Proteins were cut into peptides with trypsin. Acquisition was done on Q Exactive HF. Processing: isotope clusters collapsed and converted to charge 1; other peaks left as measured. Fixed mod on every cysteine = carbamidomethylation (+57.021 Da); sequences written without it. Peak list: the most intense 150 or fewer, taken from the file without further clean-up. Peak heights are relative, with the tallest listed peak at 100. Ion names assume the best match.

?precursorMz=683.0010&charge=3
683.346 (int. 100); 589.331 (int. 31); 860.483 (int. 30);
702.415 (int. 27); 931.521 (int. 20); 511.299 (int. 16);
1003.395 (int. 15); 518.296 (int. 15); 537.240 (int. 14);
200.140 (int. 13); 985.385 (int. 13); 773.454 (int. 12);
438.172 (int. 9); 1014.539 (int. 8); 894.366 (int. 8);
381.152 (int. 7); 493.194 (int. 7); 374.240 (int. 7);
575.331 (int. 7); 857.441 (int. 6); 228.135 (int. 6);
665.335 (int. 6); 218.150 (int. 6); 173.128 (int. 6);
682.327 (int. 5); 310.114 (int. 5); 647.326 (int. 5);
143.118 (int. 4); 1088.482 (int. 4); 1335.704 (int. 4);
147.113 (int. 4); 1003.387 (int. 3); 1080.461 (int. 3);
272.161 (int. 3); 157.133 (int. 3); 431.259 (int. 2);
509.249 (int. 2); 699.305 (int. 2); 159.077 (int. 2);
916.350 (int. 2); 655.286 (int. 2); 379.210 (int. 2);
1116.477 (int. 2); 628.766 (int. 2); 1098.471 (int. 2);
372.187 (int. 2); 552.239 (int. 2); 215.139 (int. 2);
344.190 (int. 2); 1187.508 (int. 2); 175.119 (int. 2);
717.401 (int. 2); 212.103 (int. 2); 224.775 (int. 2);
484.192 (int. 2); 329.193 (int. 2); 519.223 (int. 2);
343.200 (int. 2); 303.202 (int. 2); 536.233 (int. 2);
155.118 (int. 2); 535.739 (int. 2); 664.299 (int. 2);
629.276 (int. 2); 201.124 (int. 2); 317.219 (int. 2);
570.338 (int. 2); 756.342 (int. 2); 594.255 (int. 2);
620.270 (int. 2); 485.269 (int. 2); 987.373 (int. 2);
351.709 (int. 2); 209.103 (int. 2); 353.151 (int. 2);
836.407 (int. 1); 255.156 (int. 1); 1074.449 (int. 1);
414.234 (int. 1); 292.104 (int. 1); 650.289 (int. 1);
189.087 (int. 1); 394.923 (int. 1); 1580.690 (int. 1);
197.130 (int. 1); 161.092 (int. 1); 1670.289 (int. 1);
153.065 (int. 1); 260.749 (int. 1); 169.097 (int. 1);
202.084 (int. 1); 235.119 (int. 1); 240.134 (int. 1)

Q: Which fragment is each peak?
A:
147.113 y1 +K
218.150 y2 +A
317.219 y3 +V
431.259 y4 +N
518.296 y5 +S
589.331 y6 +A
702.415 y7 +I
351.709 y7++
773.454 y8 +A
860.483 y9 +S
931.521 y10 +A
189.087 b2 +ST
699.305 b7
916.350 b9 +GC
1003.387 b10 +S
1116.477 b11 +L
1187.508 b12 +A
594.255 b12++
200.140 y2-H2O
201.124 y2-NH3
414.234 y4-NH3
343.200 y7-NH3++
985.385 b10-H2O
493.194 b10-H2O++
1098.471 b11-H2O
628.766 b13-H2O++
664.299 b14-H2O++
756.342 b16-H2O++
161.092 a2
1088.482 a11
159.077 GT internal
202.084 SN internal
272.161 SLA internal
372.187 ASNV internal

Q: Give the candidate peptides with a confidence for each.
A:
1. STNTHGTGCSLASAIASNVAK (confidence 99%)

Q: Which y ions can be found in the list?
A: y1, y2, y3, y4, y5, y6, y7, y8, y9 and y10.

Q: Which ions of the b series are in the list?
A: b2, b7, b9, b10, b11 and b12.

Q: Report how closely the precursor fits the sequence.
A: The theoretical value, m/z 683.0006, yields a relative error of +0.6 ppm.

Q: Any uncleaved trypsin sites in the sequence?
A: Count: 0.